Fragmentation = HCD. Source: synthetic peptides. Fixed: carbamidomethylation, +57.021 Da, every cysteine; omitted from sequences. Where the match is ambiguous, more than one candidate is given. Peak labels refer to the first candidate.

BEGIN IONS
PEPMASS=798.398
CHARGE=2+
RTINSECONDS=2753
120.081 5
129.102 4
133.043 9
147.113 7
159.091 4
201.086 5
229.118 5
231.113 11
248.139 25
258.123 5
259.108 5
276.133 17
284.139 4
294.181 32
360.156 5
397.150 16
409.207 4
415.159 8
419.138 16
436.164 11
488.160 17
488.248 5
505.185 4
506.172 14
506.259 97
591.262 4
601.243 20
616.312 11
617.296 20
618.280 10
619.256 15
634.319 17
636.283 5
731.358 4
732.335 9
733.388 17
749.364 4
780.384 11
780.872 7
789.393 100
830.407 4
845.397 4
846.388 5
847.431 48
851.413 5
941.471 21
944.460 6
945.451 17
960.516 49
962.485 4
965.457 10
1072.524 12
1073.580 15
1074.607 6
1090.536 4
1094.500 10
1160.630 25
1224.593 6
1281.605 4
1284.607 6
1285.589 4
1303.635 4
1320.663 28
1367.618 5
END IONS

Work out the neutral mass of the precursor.
From (m/z − 1.00728) × 2 we get 1594.781 Da.

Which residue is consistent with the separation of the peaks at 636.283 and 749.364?
Gap: 113.081 | Match: leucine or isoleucine (L/I) | Residue mass: 113.084

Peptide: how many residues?
Residues: 13.

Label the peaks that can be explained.
147.113 = y1; 294.181 = y2; 409.207 = y3; 506.259 = y4; 634.319 = y5; 733.388 = y6; 847.431 = y7; 960.516 = y8; 1160.630 = y10; 1320.663 = y11; 276.133 = b2; 436.164 = b3; 636.283 = b5; 749.364 = b6; 962.485 = b8; 1090.536 = b9; 129.102 = y1-18; 488.248 = y4-18; 616.312 = y5-18; 617.296 = y5-17; 830.407 = y7-17; 1303.635 = y11-17; 258.123 = b2-18; 259.108 = b2-17; 419.138 = b3-17; 505.185 = b4-18; 506.172 = b4-17; 619.256 = b5-17; 731.358 = b6-18; 732.335 = b6-17; 845.397 = b7-18; 846.388 = b7-17; 944.460 = b8-18; 945.451 = b8-17; 1072.524 = b9-18; 1284.607 = b11-18; 1285.589 = b11-17; 248.139 = a2; 789.393 = precursor-18^2+; 360.156 = internal PDF; 120.081 = imm(F); 133.043 = imm(C(cam))

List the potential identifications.
QFCSLLNVQPDFK (99%)

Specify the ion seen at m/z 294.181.
m/z 294.181 is y2: the last 2 residues (FK), charge 1+.